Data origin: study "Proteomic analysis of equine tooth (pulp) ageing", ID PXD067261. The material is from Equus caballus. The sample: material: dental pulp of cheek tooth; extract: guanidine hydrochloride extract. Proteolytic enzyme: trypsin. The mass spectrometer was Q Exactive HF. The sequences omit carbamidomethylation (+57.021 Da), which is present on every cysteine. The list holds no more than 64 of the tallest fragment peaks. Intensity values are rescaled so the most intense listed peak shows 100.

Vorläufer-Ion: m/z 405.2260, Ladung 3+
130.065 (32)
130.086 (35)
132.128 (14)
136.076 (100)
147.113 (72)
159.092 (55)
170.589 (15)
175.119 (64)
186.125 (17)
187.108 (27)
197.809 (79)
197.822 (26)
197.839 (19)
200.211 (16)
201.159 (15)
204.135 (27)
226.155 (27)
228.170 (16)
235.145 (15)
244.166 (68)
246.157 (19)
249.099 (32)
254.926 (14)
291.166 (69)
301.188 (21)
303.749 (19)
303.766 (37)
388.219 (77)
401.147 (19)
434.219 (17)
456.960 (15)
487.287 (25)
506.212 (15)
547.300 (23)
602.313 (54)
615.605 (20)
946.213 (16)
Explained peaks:
147.113  y1
244.166  y2
301.188  y3
388.219  y4
487.287  y5
602.313  y6
228.170  b2
130.086  y1-NH3
226.155  y2-H2O
235.145  y5-H2O²⁺
204.135  b4-NH3²⁺
401.147  PGMD internal
ID: VKVPGMDVSGPK
Match probability: 99%
Molecular formula: C53H92N14O16S; Monoisotopic mass: 1212.6536 Da; Matched intensity: 37%; Cleavages seen: 7 of 11; Order not shown by the fragments: V1-K2, V3-M6